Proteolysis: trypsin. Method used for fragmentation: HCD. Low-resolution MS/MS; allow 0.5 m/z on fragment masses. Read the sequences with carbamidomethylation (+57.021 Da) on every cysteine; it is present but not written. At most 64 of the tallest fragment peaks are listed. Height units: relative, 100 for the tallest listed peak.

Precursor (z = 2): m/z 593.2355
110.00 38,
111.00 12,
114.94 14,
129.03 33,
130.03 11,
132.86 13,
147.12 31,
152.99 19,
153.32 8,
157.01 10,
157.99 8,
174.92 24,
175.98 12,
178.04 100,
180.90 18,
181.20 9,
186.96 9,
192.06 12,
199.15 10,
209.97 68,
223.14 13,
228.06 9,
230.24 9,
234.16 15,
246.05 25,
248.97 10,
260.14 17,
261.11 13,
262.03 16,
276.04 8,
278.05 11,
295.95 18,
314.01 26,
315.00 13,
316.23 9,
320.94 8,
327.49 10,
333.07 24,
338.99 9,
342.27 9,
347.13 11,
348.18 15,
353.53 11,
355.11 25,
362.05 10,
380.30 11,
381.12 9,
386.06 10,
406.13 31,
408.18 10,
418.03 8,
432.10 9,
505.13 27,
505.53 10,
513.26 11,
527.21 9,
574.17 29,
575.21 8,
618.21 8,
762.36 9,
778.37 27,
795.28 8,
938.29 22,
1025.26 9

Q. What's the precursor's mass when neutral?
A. The neutral mass is 1184.456 Da, from (m/z − 1.00728) × 2.

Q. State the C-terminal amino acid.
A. Arginine, i.e. R.

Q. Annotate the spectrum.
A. y1 +R 174.92 | y2 +A 246.05 | y3 +C 406.13 | y4 +V 505.13 | y5 +L 618.21 | y6 +C 778.37 | y7 +C 938.29 | y8 +S 1025.26 | y8²⁺ 513.26 | y1-H2O 157.01 | y2-H2O 228.06 | a1 132.86

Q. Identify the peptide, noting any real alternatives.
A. CSCCLVCAR
Conf.: high

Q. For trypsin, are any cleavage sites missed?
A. There are none.

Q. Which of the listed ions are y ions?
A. y1, y2, y3, y4, y5, y6, y7 and y8.

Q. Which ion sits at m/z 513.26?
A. You are looking at y8²⁺ at m/z 513.26, which corresponds to the last 8 residues (SCCLVCAR), charge 2+.